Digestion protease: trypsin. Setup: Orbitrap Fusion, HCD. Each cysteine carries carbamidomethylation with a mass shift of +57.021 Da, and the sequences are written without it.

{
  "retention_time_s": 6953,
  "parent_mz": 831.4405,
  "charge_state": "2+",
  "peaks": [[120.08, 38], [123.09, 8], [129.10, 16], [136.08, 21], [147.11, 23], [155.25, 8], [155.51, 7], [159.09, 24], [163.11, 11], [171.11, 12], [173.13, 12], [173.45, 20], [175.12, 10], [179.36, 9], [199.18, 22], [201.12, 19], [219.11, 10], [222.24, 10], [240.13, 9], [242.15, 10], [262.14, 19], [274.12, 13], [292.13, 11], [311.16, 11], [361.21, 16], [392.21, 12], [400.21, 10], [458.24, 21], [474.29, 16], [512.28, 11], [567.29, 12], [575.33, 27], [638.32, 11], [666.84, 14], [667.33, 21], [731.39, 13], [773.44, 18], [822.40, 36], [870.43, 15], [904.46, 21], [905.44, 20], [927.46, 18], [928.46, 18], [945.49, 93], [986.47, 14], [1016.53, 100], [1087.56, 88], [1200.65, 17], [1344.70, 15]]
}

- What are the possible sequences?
  VAFGSLAAN(+0.98)GPTTLVDK
Confidence in the match: high, 90%

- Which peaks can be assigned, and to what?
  {"y1 +K": 147.11, "y2 +D": 262.14, "y3 +V": 361.21, "y4 +L": 474.29, "y5 +T": 575.33, "y7 +PT": 773.44, "y9 +N(+0.98)G": 945.49, "y10 +A": 1016.53, "y12 +LA": 1200.65, "y14 +GS": 1344.70, "b2 +VA": 171.11, "b12": 1087.56, "y1-H2O": 129.10, "y9-NH3": 928.46, "int. SL-CO": 173.13, "int. SL": 201.12, "int. AF": 219.11, "int. FGS-H2O": 274.12, "int. FGS": 292.13, "immonium F": 120.08}

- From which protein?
  Nuclear pore complex protein Nup50 (NUP50, Q9UKX7), residues 111 to 127.

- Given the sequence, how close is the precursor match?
  By calculation the m/z is 831.4409, which means an error of -0.5 ppm.

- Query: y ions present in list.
  y1, y2, y3, y4, y5, y7, y9, y10, y12 and y14.